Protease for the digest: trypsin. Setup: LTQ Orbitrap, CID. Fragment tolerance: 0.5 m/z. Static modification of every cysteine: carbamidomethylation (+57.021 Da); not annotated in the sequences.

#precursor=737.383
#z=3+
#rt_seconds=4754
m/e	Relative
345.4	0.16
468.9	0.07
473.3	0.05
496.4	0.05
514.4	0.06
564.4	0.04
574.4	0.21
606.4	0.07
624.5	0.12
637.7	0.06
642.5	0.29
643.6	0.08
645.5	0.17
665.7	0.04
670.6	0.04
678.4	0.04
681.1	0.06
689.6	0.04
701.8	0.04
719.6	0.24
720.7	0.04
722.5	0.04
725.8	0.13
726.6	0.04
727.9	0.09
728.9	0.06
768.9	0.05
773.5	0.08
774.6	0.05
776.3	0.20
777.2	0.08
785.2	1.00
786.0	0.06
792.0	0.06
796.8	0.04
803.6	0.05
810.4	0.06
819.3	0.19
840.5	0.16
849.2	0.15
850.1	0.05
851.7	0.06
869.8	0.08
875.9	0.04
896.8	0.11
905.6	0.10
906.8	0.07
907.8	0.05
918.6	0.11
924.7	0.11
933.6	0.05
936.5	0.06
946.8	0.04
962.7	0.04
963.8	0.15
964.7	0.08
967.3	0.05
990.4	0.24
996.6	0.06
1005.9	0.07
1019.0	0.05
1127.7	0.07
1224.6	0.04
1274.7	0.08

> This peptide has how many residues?
Number of residues: 19.

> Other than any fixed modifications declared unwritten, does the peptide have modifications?
Modifications to report: none.

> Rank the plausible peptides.
VTTVLQPCDLFYQATQLGR
P(correct): 0.99

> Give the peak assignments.
y3 345.4 | y5 574.4 | y6 645.5 | y7 773.5 | y8 936.5 | y8(2+) 468.9 | y13(2+) 785.2 | y14(2+) 849.2 | y15(2+) 905.6 | b5 514.4 | b6 642.5 | b10 1127.7 | b10(2+) 564.4 | b11 1274.7 | b12(2+) 719.6 | b14(2+) 819.3 | b15(2+) 869.8 | b16(2+) 933.6 | b17(2+) 990.4 | y8-18 918.6 | b5-18 496.4 | b6-18 624.5 | b7-17 722.5 | b16-18(2+) 924.7 | b6 iso1 643.6

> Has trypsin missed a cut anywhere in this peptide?
None.

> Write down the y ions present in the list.
y3, y5, y6, y7, y8, y13, y14 and y15.

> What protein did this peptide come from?
Intermembrane lipid transfer protein VPS13A (Vps13a, Q5H8C4), residues 1612 to 1630.

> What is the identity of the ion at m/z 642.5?
The m/z 642.5 peak is b6, meaning the first 6 residues (VTTVLQ), charge 1+.